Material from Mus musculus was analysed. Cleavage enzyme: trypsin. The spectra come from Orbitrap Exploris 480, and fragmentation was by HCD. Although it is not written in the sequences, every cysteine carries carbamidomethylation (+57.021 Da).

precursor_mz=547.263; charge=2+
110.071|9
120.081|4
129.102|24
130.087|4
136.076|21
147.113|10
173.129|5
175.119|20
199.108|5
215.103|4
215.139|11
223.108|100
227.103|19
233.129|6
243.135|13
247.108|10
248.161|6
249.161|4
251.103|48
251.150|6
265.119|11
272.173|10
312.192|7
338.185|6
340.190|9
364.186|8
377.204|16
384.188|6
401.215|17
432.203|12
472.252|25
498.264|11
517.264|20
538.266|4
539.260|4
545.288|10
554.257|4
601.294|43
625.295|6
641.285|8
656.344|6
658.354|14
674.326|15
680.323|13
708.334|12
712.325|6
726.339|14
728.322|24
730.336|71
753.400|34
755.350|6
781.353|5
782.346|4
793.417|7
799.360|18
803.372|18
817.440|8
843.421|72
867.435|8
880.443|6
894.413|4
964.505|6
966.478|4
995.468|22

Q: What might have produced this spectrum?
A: SYLEEAPER, firm

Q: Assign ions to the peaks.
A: a2 = 223.108, y7 = 843.421, y6 = 730.336, b2 = 251.103, y5 = 601.294, y4 = 472.252, imm Y = 136.076, y1 = 175.119, int(PE) = 227.103, y3 = 401.215, int(LE) = 243.135, int(LE-28) = 215.139, b3 = 364.186, y6-18 = 712.325, y3-17 = 384.188, int(PE-28) = 199.108
Probably co-isolated: EYEELCPR (2+, m/z 548.24): y2 = 272.173, y3 = 432.203, y4 = 545.288, y5 = 674.326, y6 = 803.372